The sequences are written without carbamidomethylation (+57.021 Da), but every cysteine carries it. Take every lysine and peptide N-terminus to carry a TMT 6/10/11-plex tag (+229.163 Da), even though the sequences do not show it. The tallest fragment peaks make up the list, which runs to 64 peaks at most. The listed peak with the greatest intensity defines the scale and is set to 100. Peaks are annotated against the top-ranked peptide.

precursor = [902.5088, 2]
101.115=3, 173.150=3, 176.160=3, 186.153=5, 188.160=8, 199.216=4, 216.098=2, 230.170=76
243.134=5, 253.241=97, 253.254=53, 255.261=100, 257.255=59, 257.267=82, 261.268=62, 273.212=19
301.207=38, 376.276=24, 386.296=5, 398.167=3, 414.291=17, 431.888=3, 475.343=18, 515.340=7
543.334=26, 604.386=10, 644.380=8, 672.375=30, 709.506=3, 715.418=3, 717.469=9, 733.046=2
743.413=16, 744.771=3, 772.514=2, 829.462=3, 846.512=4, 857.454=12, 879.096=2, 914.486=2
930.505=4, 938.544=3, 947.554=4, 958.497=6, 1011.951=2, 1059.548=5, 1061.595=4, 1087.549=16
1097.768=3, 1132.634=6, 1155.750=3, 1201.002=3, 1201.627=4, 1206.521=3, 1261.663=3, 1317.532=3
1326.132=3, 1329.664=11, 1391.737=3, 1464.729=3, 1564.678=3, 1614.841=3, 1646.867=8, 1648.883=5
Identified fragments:
- 230.17: intact tag
- 273.21: a1
- 301.21: b1
- 376.28: y1
- 386.30: a2
- 414.29: b2
- 475.34: y2
- 515.34: a3
- 543.33: b3
- 604.39: y3
- 644.38: a4
- 672.38: b4
- 715.42: a5
- 717.47: y4
- 743.41: b5
- 829.46: a6
- 846.51: y5
- 857.45: b6
- 930.51: a7
- 947.55: y6
- 958.50: b7
- 1059.55: a8
- 1061.60: y7
- 1087.55: b8
- 1132.63: y8
- 1329.66: b10
Rank 1: ALEEANTELEVK
Probability correct: 99%
Calculated monoisotopic mass: 1803.0031 Da; Precursor mass error: -0.1 ppm; Bond coverage: 11 of 11; Residues the ladder does not order: none

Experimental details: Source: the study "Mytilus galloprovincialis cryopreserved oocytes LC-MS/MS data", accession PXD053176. Derived from Mytilus galloprovincialis. Sample details: material: oocytes; multiplexed conditions: seawater control, DMSO 1.5 M, ethylene glycol 1.5 M, each cryoprotectant with flash freezing or monitored slow freezing; fraction: 3. Proteins were digested with trypsin. The mass spectrometer was LTQ Orbitrap Elite.